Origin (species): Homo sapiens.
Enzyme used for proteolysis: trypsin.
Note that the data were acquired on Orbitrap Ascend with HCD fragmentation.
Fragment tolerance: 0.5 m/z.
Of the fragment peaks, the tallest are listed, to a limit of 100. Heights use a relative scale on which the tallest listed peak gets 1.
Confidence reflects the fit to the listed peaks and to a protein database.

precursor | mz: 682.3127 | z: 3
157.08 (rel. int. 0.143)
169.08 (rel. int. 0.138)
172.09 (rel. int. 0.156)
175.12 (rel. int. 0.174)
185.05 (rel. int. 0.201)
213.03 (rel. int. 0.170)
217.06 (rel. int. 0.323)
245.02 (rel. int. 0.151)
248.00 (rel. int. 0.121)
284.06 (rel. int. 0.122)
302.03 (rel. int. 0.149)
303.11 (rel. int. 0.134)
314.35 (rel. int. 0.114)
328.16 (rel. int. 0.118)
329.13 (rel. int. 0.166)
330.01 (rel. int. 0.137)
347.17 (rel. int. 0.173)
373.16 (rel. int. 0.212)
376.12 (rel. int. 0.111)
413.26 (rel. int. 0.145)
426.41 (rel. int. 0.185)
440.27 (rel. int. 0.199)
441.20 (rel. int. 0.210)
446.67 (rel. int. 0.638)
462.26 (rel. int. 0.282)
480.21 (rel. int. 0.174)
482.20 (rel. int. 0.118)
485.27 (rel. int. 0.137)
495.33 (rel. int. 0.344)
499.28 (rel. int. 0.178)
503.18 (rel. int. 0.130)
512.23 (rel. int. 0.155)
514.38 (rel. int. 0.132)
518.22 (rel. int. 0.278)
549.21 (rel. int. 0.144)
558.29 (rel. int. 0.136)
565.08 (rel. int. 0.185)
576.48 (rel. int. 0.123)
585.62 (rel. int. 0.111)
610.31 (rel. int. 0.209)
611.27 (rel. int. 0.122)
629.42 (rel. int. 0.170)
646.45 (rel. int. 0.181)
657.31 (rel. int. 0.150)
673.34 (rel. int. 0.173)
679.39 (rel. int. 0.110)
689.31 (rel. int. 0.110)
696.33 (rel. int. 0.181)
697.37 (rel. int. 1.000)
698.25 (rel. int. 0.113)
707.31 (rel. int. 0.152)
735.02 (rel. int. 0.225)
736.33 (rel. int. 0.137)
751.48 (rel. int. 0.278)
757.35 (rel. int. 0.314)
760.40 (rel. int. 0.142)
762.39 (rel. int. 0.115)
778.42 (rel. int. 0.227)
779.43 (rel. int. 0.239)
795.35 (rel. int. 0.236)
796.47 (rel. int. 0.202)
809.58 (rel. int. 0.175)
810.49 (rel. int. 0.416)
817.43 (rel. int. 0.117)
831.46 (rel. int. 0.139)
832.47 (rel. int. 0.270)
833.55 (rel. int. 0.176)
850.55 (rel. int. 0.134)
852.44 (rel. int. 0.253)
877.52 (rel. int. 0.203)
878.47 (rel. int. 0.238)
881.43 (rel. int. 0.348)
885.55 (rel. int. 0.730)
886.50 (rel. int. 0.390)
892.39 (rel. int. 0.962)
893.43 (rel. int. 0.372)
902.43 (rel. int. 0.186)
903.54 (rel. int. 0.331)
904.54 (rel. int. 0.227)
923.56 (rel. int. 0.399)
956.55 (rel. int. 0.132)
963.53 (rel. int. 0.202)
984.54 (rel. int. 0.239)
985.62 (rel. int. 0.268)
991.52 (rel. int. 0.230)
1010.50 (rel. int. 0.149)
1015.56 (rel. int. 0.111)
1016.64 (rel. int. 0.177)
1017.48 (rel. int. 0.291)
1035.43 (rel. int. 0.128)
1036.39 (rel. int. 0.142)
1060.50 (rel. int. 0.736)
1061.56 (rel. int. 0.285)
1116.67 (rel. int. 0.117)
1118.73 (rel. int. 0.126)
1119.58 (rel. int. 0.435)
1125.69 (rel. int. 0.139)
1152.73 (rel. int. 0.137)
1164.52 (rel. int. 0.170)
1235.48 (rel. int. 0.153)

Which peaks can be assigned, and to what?
y1 (185.05) | y3 (495.33) | y4 (610.31) | y5 (697.37) | y6 (810.49) | y7 (881.43) | y8 (1010.50) | b5 (558.29) | b6 (629.42) | b7 (757.35) | b9 (1035.43) | b9²⁺ (518.22) | b10 (1164.52) | b11 (1235.48) | y5-H2O (679.39) | b8-H2O (902.43) | b9-H2O (1017.48) | y5+i (698.25)

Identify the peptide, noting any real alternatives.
{"AFTHTAQYDEAISDYFR(+10.01)": "very high, 99%"}

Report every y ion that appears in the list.
y1, y3, y4, y5, y6, y7 and y8.